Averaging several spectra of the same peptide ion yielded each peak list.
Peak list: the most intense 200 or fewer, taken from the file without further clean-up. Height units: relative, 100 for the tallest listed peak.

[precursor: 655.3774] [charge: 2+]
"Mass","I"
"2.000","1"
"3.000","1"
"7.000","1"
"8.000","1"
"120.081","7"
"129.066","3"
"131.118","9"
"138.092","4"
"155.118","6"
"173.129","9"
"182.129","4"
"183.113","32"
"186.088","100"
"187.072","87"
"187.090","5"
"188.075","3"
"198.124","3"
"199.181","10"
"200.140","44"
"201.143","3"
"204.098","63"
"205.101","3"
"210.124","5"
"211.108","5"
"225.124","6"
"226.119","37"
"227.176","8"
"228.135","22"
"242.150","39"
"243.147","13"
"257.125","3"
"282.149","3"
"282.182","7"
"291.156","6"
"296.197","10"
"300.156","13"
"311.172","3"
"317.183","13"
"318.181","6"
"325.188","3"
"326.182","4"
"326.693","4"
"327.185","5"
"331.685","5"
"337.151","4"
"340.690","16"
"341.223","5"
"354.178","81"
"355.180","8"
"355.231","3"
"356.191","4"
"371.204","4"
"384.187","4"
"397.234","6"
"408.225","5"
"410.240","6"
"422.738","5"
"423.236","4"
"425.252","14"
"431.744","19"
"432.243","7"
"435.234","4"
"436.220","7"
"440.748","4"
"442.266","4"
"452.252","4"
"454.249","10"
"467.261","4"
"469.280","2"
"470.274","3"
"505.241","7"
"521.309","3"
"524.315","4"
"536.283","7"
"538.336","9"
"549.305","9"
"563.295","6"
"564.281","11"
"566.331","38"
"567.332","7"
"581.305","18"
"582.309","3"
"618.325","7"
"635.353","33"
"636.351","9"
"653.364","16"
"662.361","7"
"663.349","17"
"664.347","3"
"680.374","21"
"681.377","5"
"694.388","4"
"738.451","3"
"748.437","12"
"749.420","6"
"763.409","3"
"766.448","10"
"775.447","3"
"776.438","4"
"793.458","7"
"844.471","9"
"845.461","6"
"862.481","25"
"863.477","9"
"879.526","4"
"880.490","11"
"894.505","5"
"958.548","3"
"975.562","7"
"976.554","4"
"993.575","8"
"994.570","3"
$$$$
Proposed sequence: QVPQQVLSLLQG (prob. 99%)
Mods: none
Chemical formula: C58H100N16O18
Bond coverage: 8 of 11
Organism: Escherichia coli
Order taken from the database: Q1-V2, Q11-G12
What each peak is: y2-H2O (186.088), y2-NH3 (187.072), y2-H2O isotope (187.090), y2-NH3 isotope (188.075), a2 (200.140), a2 isotope (201.143), y2 (204.098), y2 isotope (205.101), b2-H2O (210.124), b2-NH3 (211.108), b2 (228.135), y3-NH3 (300.156), y3 (317.183), y3 isotope (318.181), b3 (325.188), internal QVL (341.223), internal PQQ (354.178), internal PQQ isotope (355.180), internal LLQ (355.231), internal QQV (356.191), b4-H2O (435.234), b4-NH3 (436.220), internal SLLQ (442.266), internal QQVL (469.280), b5-H2O (563.295), b5-NH3 (564.281), internal PQQVL (566.331), internal PQQVL isotope (567.332), b5 (581.305), b5 isotope (582.309), internal PQQVLS (653.364), b6-H2O (662.361), b6-NH3 (663.349), b6-NH3 isotope (664.347), b6 (680.374), b6 isotope (681.377), b7-H2O (775.447), b7-NH3 (776.438), b7 (793.458), b8-H2O (862.481), b8-H2O isotope (863.477), b8 (880.490), b9-H2O (975.562), b9-H2O isotope (976.554), b9 (993.575), b9 isotope (994.570)

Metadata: The sample was sourced from Escherichia coli. MS2 fragmentation method: HCD.